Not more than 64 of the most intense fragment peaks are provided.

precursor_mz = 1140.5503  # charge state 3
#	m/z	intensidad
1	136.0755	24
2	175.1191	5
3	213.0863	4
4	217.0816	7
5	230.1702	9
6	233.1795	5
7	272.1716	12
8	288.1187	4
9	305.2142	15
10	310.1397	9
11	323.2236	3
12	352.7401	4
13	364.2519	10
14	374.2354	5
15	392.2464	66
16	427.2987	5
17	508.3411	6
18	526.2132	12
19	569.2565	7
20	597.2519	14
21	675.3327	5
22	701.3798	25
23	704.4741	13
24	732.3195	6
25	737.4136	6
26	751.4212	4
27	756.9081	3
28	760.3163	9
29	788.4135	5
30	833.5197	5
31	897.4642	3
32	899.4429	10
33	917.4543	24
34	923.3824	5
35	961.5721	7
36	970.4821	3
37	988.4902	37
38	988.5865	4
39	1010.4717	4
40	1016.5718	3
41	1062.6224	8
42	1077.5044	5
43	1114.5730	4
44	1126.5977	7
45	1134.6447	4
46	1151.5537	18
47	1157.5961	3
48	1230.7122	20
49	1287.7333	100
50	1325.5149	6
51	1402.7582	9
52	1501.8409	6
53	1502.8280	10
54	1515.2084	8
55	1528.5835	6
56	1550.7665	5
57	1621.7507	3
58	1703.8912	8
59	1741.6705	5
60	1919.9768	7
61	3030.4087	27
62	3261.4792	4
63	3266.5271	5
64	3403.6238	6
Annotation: 175.1191 y1; 272.1716 y2; 704.4741 y3; 352.7401 y3^2; 833.5197 y4; 961.5721 y5; 1062.6224 y6; 1230.7122 y8; 1287.7333 y9; 1402.7582 y10; 1501.8409 y11; 751.4212 y11^2; 1703.8912 y13; 1919.9768 y15; 392.2464 b1; 701.3798 b4; 788.4135 b5; 917.4543 b6; 988.4902 b7; 1151.5537 b8; 899.4429 b6-H2O; 970.4821 b7-H2O; 364.2519 a1; 213.0863 internal-PD; 217.0816 internal-SE; 288.1187 internal-SEA; 310.1397 internal-PPD; 526.2132 internal-PPDSE; 597.2519 internal-PPDSEA; 136.0755 Imm-Y; 305.2142 whole tag
Shortlist:
#1 [TMTpro]-SPPDSEAYYGETDSDVDGPATQEK[TMTpro]PR (prob. 99%)
Modifications: a TMTpro tag on the N-terminus and a TMTpro tag on K24
Elemental formula: C134[13C]14H225N33[15N]4O55
Precursor error: -0.2 ppm
Share of listed intensity explained: 72%
Bonds covered: 18 of 25
Protein's organism: Mus musculus
Neutral mass: 3418.629 Da
Order not shown by the fragments: P2-D4, Y9-E11, T12-D13, S14-D15, P19-A20

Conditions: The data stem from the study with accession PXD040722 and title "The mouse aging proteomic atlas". Species sampled: Mus musculus. Sample conditions: strain: C57BL/6J; genotype: wild type; mixed in run: ages 6, 15, 24 and 30 months. The proteins were cleaved with trypsin. Mass spectrometer: Orbitrap Fusion Lumos.